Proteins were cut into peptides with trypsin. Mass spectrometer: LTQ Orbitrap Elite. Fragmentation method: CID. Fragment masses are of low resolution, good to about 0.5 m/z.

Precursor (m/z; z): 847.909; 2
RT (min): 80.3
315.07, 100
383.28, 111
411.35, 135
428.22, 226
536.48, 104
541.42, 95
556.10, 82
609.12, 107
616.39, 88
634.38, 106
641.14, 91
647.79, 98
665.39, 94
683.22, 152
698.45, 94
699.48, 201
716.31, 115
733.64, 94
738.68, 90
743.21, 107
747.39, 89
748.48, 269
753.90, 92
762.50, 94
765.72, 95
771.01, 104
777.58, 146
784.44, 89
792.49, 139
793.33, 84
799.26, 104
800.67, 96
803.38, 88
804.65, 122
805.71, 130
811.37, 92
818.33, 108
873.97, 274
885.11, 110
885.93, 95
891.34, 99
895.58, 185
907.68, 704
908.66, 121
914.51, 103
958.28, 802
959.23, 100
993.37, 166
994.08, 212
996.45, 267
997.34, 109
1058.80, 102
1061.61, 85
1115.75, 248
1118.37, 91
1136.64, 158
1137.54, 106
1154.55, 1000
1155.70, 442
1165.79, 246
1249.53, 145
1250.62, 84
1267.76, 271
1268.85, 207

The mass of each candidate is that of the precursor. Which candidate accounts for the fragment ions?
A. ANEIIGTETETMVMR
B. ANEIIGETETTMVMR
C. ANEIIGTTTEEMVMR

Option C: ANEIIGTTTEEMVMR.

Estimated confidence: confident
Ion assignments:
315.07 → b3
411.35 → b4-NH3
428.22 → b4
536.48 → y4
541.42 → b5
634.38 → y11++
665.39 → y5
699.48 → b7
800.67 → b8
895.58 → y7
996.45 → y8
997.34 → y8 iso1
1154.55 → y10
1155.70 → y10 iso1
1267.76 → y11
1268.85 → y11 iso1